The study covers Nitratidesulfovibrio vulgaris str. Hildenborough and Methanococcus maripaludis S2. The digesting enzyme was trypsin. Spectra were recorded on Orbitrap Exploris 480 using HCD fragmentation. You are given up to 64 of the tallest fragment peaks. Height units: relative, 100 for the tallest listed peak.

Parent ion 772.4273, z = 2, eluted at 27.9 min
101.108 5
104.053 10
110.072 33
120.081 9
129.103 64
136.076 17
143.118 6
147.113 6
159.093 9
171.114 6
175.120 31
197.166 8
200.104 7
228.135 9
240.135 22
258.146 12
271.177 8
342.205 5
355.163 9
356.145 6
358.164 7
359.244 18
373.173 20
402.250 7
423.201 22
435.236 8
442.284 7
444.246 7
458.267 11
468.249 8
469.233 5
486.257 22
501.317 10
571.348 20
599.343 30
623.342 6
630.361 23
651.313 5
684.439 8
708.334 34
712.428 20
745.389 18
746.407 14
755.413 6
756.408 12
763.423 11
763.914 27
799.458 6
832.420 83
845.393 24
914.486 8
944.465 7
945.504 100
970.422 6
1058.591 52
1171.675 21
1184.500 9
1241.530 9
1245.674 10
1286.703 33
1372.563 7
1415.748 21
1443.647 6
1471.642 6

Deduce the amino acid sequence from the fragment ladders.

Precursor neutral mass is 1542.840 Da (m/z 772.4273, charge state 2+).

The y series goes from the C-terminus, and its starting value is water plus a proton (19.018):
y1 175.120: +156.102 = R
y3 402.250: +227.130 = possibly A + R, or L/I + N, or Q + V
y4 501.317: +99.067 = V
y5 630.361: +129.044 = E
y6 745.389: +115.028 = D
y7 832.420: +87.031 = S
y8 945.504: +113.084 = L/I
y9 1058.591: +113.087 = L/I
y10 1171.675: +113.084 = L/I
y11 1286.703: +115.028 = D
y12 1415.748: +129.045 = E
Last y ion to whole peptide (MH+): 128.10 = K

b series, N-terminal end first, starting from the mass of a proton (1.007):
b2 258.146: +257.139 = possibly E + K, or R + T
b3 373.173: +115.027 = D
b4 486.257: +113.084 = L/I
b5 599.343: +113.086 = L/I
b6 712.428: +113.085 = L/I
b7 799.458: +87.030 = S
b8 914.486: +115.028 = D

These steps get as far as KEDLLLSDEV{227.130}R, leaving the gaps open. L stands for leucine or isoleucine, which have the same mass.

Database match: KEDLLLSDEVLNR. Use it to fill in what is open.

LN accounts for the 227.130 gap (calc. 227.127).
The whole peptide comes to 1542.825 Da, against 1542.840 measured.

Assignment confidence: near certain
Peak annotations: 101.108 a1 | 175.120 y1 | 228.135 int. LN | 240.135 b2-H2O | 258.146 b2 | 342.205 int. DLL | 355.163 b3-H2O | 356.145 b3-NH3 | 358.164 int. EDL | 373.173 b3 | 402.250 y3 | 458.267 a4 | 468.249 b4-H2O | 469.233 b4-NH3 | 486.257 b4 | 501.317 y4 | 571.348 a5 | 599.343 b5 | 630.361 y5 | 712.428 b6 | 745.389 y6 | 763.423 p-H2O++ | 763.914 p-NH3++ | 799.458 b7 | 832.420 y7 | 914.486 b8 | 945.504 y8 | 1058.591 y9 | 1171.675 y10 | 1286.703 y11 | 1415.748 y12